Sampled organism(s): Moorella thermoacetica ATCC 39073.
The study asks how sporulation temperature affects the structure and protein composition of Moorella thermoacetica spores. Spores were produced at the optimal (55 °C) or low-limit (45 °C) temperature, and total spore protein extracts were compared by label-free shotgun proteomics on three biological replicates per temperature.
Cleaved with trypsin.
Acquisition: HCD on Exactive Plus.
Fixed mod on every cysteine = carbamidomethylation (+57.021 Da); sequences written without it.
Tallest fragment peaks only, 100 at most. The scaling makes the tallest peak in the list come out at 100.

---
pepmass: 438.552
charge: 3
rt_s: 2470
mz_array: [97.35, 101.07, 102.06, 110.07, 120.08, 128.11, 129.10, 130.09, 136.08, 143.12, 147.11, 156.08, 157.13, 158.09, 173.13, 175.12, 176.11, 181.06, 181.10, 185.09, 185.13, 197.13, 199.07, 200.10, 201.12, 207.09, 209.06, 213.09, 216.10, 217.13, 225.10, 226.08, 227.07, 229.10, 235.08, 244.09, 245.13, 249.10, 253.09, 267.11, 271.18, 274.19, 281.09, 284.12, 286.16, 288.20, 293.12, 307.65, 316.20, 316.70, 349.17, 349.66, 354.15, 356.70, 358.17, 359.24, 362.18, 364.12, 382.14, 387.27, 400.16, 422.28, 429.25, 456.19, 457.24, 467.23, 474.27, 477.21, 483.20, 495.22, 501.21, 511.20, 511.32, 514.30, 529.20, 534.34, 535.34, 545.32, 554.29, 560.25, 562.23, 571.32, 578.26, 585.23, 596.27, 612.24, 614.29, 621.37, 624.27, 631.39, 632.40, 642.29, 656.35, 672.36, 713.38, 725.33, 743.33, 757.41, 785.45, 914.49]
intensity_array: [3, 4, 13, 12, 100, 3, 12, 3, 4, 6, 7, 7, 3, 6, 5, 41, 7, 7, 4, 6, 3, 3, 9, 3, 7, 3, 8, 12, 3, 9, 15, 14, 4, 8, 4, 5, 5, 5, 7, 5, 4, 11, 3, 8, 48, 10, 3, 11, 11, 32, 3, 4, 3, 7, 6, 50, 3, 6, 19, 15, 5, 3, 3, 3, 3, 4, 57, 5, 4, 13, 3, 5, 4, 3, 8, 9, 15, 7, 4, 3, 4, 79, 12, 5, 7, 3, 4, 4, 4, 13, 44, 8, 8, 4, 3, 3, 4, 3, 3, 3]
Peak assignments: 102.06 (E immonium); 110.07 (H immonium); 120.08 (F immonium); 157.13 (AL-CO internal); 158.09 (y1-NH3); 175.12 (y1); 185.09 (PD-CO internal); 185.13 (AL internal); 213.09 (PD internal); 225.10 (DH-CO internal); 249.10 (HE-H2O internal); 253.09 (DH internal); 267.11 (HE internal); 271.18 (y2-NH3); 284.12 (PDA internal); 286.16 (y5++); 288.20 (y2); 359.24 (y3); 364.12 (DHE-H2O internal); 382.14 (DHE internal); 400.16 (b3); 457.24 (y4-NH3); 474.27 (y4); 495.22 (DHEL internal); 501.21 (a4); 511.20 (b4-H2O); 529.20 (b4); 554.29 (y5-NH3); 571.32 (y5); 614.29 (a5); 624.27 (b5-H2O); 642.29 (b5); 672.36 (y6); 725.33 (b6-H2O); 743.33 (b6); 785.45 (y7); 914.49 (y8)
Proposed sequence: FDHELTPDALR
Probability correct: 99%
Modifications: none
Theoretical neutral mass: 1312.6412 Da
Backbone bonds with an ion: 8 of 10
Measured neutral mass: 1312.634 Da